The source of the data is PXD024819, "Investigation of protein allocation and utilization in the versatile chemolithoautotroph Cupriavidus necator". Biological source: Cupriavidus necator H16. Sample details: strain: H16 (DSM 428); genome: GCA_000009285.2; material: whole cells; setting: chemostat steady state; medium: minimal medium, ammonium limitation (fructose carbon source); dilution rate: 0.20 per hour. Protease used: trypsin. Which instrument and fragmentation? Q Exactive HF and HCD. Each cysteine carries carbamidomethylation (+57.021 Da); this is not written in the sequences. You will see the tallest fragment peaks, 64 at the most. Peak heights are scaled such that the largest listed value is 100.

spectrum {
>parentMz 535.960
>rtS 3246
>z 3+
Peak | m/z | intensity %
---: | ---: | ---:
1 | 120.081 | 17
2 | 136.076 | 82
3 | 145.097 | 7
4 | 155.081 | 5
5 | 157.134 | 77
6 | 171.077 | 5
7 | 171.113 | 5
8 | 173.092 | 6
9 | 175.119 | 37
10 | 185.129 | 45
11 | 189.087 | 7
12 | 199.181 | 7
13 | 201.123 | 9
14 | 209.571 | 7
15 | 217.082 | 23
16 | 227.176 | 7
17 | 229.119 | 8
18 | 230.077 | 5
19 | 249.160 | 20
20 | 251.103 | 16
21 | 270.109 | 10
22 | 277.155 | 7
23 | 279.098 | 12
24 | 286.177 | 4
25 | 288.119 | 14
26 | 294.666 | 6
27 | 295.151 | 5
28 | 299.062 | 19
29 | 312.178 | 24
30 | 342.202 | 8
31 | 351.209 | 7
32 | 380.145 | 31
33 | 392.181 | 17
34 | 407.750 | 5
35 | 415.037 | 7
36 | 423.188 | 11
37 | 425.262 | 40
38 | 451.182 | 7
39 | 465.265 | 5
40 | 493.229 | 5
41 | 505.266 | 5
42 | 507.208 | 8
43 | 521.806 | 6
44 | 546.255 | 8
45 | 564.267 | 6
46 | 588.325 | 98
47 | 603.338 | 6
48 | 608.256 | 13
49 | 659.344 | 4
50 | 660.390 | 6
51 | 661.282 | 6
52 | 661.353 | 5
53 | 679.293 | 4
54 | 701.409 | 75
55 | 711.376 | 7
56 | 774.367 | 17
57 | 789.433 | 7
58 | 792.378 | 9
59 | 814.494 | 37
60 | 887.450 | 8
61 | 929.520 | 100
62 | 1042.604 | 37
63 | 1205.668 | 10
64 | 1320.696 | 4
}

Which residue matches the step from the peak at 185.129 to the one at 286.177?
Between the peaks lies a gap of 101.048, matching threonine (T), for which the residue mass is 101.048.

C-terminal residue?
The residue is arginine (R).

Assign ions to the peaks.
y1 +R 175.119 | y2 +H 312.178 | y3 +L 425.262 | y4 +Y 588.325 | y4²⁺ 294.666 | y5 +L 701.409 | y5²⁺ 351.209 | y6 +I 814.494 | y6²⁺ 407.750 | y7 +D 929.520 | y7²⁺ 465.265 | y8 +I 1042.604 | y8²⁺ 521.806 | y9 +Y 1205.668 | y9²⁺ 603.338 | y10 +D 1320.696 | y11²⁺ +T 711.376 | b2 +LA 185.129 | b3 +T 286.177 | b5 +DY 564.267 | b7 +ID 792.378 | y2-NH3 295.151 | b5-H2O 546.255 | b6-H2O 659.344 | b7-H2O 774.367 | b8-H2O 887.450 | a2 157.134 | internal AT-CO 145.097 | internal AT-H2O 155.081 | internal AT 173.092 | internal TD-CO 189.087 | internal IL-CO 199.181 | internal ID-CO 201.123 | internal TD 217.082 | internal IL 227.176 | internal ID 229.119 | internal YI-CO 249.160 | internal DY-CO 251.103 | internal ATD-H2O 270.109 | internal YI 277.155 | internal DY 279.098 | internal ATD 288.119 | internal IDI 342.202 | internal TDY 380.145 | internal DYI 392.181 | internal ATDY 451.182 | internal TDYI 493.229 | internal YIDI 505.266 | internal DYID 507.208 | imm(Y) 136.076

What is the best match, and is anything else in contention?
LATDYIDILYLHR [high]

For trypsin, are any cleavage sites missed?
Count: 0.

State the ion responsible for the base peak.
Ion y7 is the peak at m/z 929.520: the last 7 residues (DILYLHR), charge 1+.